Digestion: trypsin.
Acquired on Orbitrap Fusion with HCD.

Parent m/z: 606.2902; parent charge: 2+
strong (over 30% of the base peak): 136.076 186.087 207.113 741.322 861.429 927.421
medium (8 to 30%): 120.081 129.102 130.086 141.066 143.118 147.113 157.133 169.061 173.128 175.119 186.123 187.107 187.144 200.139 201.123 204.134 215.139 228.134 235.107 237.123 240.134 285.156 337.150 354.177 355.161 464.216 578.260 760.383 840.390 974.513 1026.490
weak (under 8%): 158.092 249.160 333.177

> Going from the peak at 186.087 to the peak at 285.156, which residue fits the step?
Delta = 99.069; match: valine (V) (residue mass 99.068).

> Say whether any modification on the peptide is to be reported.
No reportable modification.

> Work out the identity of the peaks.
y1 +K (147.113), y2 +G (204.134), y3 +E (333.177), y4 +M (464.216), y5 +N (578.260), y6 +Y (741.322), y7 +V (840.390), y8 +S (927.421), y9 +V (1026.490), b2 +AN (186.087), b3 +V (285.156), y1-H2O (129.102), y1-NH3 (130.086), y2-H2O (186.123), y2-NH3 (187.107), b2-NH3 (169.061), b4-H2O (354.177), b4-NH3 (355.161), a2 (158.092), imm Y (136.076)

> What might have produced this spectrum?
ANVSVYNMEGK [0.99]

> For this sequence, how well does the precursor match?
Theoretical m/z 606.2899; mass error +0.5 ppm.

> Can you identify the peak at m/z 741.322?
m/z 741.322: y6, the last 6 residues (YNMEGK), charge 1+.